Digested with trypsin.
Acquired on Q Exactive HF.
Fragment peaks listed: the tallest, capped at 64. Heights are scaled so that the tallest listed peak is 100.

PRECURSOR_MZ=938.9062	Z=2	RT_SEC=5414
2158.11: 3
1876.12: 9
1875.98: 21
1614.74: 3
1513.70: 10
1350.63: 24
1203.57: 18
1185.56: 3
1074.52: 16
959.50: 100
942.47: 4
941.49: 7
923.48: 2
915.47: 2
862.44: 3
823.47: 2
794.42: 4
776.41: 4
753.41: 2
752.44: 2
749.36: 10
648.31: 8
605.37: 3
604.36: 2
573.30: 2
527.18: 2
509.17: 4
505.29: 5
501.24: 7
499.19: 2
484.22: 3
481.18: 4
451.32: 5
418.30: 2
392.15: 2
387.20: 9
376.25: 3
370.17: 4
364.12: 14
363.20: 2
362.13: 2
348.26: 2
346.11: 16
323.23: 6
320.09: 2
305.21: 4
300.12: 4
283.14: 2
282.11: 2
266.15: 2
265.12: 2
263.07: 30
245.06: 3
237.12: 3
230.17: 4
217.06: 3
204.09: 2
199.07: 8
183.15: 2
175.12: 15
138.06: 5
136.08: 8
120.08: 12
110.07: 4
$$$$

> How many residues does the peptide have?
The peptide has 15 residues.

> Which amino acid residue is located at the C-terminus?
Arginine, R.

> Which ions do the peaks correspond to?
120.08 (imm(F)), 136.08 (imm(Y)), 175.12 (y1+), 199.07 (b2-CH4SO+), 237.12 (internal-TY-CO), 245.06 (b2-H2O+), 263.07 (b2+), 265.12 (internal-TY), 300.12 (b3-CH4SO+), 346.11 (b3-H2O+), 364.12 (b3+), 370.17 (y3-NH3+), 387.20 (y3+), 392.15 (internal-FED), 484.22 (y4-NH3+), 499.19 (a4+), 501.24 (y4+), 509.17 (b4-H2O+), 527.18 (b4+), 573.30 (internal-PLTFN), 648.31 (y5+), 749.36 (y6+), 862.44 (y7+), 941.49 (y8-H2O+), 942.47 (y8-NH3+), 959.50 (y8+), 1074.52 (y9+), 1185.56 (y10-H2O+), 1203.57 (y10+), 1350.63 (y11+), 1513.70 (y12+), 1614.74 (y13+)

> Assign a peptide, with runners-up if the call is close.
* M(+15.99)DTYFEDPLTFNPDR (very strong, 99%)